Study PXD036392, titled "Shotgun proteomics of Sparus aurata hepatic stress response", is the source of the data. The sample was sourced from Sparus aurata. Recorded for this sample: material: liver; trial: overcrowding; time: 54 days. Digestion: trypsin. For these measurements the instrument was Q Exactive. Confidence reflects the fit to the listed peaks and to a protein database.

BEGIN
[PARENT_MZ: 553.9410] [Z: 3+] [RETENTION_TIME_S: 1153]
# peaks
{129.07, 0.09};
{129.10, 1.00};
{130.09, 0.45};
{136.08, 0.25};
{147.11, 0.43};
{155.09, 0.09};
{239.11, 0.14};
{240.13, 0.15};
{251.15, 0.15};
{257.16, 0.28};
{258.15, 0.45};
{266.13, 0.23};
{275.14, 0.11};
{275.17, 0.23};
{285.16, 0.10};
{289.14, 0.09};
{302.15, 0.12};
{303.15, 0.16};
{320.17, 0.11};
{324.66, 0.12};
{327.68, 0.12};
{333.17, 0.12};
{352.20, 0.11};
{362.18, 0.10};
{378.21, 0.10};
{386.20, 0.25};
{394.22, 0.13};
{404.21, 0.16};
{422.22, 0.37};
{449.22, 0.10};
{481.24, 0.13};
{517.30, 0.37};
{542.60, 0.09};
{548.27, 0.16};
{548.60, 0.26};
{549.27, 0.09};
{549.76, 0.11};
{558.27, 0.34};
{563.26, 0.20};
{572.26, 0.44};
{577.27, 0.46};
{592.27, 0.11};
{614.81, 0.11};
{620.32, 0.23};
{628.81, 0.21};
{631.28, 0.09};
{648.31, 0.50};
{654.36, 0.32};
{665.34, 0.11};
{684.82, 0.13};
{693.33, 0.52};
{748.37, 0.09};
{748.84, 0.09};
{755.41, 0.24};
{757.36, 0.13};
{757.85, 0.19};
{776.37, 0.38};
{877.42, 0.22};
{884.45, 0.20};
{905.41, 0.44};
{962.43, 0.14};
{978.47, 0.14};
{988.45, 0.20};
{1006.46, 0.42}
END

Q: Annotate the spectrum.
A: 147.11 -> y1; 275.17 -> y2; 404.21 -> y3; 517.30 -> y4; 654.36 -> y5; 327.68 -> y5²⁺; 755.41 -> y6; 378.21 -> y6²⁺; 884.45 -> y7; 320.17 -> b2; 449.22 -> b3; 577.27 -> b4; 289.14 -> b4²⁺; 648.31 -> b5; 324.66 -> b5²⁺; 776.37 -> b6; 905.41 -> b7; 1006.46 -> b8; 572.26 -> b9²⁺; 628.81 -> b10²⁺; 693.33 -> b11²⁺; 757.36 -> b12²⁺; 129.10 -> y1-H2O; 130.09 -> y1-NH3; 257.16 -> y2-H2O; 258.15 -> y2-NH3; 386.20 -> y3-H2O; 303.15 -> b2-NH3; 631.28 -> b5-NH3; 988.45 -> b8-H2O; 563.26 -> b9-H2O²⁺; 684.82 -> b11-NH3²⁺; 748.84 -> b12-NH3²⁺; 620.32 -> a5; 748.37 -> a6; 877.42 -> a7; 978.47 -> a8; 548.27 -> p-NH3³⁺; 239.11 -> int. TH; 251.15 -> int. HL; 352.20 -> int. THL; 481.24 -> int. ETHL; 136.08 -> imm. Y; 548.60 -> p-NH3³⁺ 13C; 757.85 -> b12²⁺ 13C

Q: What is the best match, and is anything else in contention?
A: YREQAQETHLEQK (confidence 0.99)